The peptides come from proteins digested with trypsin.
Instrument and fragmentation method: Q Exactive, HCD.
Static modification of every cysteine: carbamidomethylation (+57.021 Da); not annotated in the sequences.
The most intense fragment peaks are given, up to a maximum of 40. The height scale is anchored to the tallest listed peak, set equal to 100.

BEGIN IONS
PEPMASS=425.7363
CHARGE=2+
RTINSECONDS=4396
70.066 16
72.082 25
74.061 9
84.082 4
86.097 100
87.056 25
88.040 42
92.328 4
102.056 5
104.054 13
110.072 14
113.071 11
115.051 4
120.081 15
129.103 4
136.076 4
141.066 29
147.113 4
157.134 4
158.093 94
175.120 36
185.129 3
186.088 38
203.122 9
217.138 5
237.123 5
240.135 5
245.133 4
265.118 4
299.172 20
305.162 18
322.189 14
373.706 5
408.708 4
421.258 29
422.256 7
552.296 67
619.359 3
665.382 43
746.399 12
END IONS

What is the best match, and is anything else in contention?
NALMVFR
Confidence: firm

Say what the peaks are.
175.120 → y1 +R
322.189 → y2 +F
421.258 → y3 +V
552.296 → y4 +M
665.382 → y5 +L
186.088 → b2 +NA
299.172 → b3 +L
305.162 → y2-NH3
87.056 → a1
158.093 → a2
157.134 → AL-CO internal
185.129 → AL internal
217.138 → LM-CO internal
245.133 → LM internal
72.082 → immonium V
86.097 → immonium L/I
104.054 → immonium M
120.081 → immonium F

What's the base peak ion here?
That's immonium L/I at m/z 86.097, in other words the immonium ion of leucine or isoleucine.